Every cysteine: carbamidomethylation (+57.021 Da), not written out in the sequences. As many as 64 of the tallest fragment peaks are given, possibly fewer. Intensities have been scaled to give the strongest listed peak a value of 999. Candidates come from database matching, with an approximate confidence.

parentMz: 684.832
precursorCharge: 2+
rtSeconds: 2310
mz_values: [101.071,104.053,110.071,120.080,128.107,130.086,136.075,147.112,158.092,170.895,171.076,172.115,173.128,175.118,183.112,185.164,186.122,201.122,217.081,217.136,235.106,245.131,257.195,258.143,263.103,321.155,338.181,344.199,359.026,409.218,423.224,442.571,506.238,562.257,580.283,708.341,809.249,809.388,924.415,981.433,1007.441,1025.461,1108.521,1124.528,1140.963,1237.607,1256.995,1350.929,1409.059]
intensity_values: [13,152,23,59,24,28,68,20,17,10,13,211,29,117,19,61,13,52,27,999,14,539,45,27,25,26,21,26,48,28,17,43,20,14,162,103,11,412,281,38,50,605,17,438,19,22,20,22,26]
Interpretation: MLVTDTQGNAYR - 0.99
PTMs: none
Backbone bonds with an ion: 10 of 11
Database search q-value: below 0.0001
Precursor neutral mass: 1367.649 Da
Annotated peaks: 101.07 (immonium Q); 104.05 (immonium M); 136.08 (immonium Y); 158.09 (y1-NH3); 173.13 (internal-VT-CO); 175.12 (y1); 183.11 (internal-VT-H2O); 201.12 (internal-VT); 217.08 (internal-TD); 217.14 (a2); 235.11 (internal-AY); 245.13 (b2); 321.16 (y2-NH3); 338.18 (y2); 344.20 (b3); 409.22 (y3); 506.24 (y4-NH3); 580.28 (y5); 708.34 (y6); 809.39 (y7); 924.42 (y8); 1025.46 (y9); 1124.53 (y10); 1237.61 (y11)

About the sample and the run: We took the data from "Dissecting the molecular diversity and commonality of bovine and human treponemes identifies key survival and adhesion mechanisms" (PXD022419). Conditions of this sample: material: cell pellet. Digest: trypsin. Instrument: Q Exactive.